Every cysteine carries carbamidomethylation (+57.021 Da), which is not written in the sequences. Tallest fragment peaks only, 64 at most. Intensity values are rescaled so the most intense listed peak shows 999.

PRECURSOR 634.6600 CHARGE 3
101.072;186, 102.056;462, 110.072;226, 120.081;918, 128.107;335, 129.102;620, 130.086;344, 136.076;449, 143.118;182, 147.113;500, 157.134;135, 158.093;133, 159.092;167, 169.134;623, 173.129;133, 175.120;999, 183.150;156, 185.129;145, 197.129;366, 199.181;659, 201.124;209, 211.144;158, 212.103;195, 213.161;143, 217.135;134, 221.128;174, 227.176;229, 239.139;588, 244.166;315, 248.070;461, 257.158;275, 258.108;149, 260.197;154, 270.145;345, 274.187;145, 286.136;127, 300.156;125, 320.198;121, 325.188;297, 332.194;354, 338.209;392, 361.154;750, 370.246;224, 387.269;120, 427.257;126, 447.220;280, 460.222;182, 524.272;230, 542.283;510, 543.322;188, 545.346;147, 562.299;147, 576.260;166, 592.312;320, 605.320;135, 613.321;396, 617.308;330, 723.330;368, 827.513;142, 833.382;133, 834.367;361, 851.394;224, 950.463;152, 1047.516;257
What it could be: {"(+42.01)-LTVADALEPVQFEDGQK": "90%"}
Mods: acetylation on the N-terminus; Chemical formula: C84H132N20O30; Calculated mass: 1900.9418 Da; Protein match: cAMP-dependent protein kinase type I-alpha regulatory subunit (PRKAR1A, P10644); Organism: Homo sapiens; Observed mass: 1900.958 Da
Fragment matches:
101.072;186 = imm Q, 102.056;462 = imm E, 110.072;226 = ?, 120.081;918 = imm F, 128.107;335 = a1, 129.102;620 = y1-H2O, 130.086;344 = y1-NH3, 136.076;449 = ?, 143.118;182 = ?, 147.113;500 = y1, 157.134;135 = ?, 158.093;133 = ?, 159.092;167 = ?, 169.134;623 = ?, 173.129;133 = ?, 175.120;999 = ?, 183.150;156 = ?, 185.129;145 = ?, 197.129;366 = ?, 199.181;659 = ?, 201.124;209 = ?, 211.144;158 = ?, 212.103;195 = ?, 213.161;143 = ?, 217.135;134 = ?, 221.128;174 = ?, 227.176;229 = ?, 239.139;588 = b2-H2O, 244.166;315 = ?, 248.070;461 = ?, 257.158;275 = ?, 258.108;149 = internal-ADA, 260.197;154 = ?, 270.145;345 = ?, 274.187;145 = ?, 286.136;127 = ?, 300.156;125 = internal-DAL, 320.198;121 = ?, 325.188;297 = internal-PVQ, 332.194;354 = y3, 338.209;392 = b3-H2O, 361.154;750 = ?, 370.246;224 = ?, 387.269;120 = ?, 427.257;126 = b4, 447.220;280 = y4, 460.222;182 = ?, 524.272;230 = b5-H2O, 542.283;510 = b5, 543.322;188 = ?, 545.346;147 = ?, 562.299;147 = ?, 576.260;166 = y5, 592.312;320 = ?, 605.320;135 = ?, 613.321;396 = b6, 617.308;330 = ?, 723.330;368 = y6, 827.513;142 = ?, 833.382;133 = y7-H2O, 834.367;361 = y7-NH3, 851.394;224 = y7, 950.463;152 = y8, 1047.516;257 = y9

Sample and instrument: Material from Homo sapiens was analysed. The protease here was trypsin. Fragmentation technique: HCD.